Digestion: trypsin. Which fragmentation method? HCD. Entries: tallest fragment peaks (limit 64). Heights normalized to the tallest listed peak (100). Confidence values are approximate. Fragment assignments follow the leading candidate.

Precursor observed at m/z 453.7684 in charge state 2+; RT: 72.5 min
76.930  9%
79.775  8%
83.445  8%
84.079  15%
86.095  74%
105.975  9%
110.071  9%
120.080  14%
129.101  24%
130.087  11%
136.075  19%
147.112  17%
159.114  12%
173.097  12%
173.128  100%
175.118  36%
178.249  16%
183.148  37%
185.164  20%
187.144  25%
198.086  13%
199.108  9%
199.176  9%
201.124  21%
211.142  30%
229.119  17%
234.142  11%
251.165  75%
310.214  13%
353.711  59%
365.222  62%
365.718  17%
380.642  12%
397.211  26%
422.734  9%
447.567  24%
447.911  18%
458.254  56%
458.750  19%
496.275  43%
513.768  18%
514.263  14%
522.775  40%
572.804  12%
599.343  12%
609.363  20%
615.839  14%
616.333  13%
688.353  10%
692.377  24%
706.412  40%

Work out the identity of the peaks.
{"y1 +K": 147.11, "y2 +S": 234.14, "y3 +Y": 397.21, "y4 +V": 496.28, "y5 +I": 609.36, "y6 +P": 706.41, "y6++": 353.71, "b2 +SL": 201.12, "y1-H2O": 129.10, "y1-NH3": 130.09, "a2": 173.13, "internal PIV": 310.21, "imm(K-NH3)": 84.08, "imm(L/I)": 86.10, "imm(Y)": 136.08}

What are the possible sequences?
SLPIVYSK [high]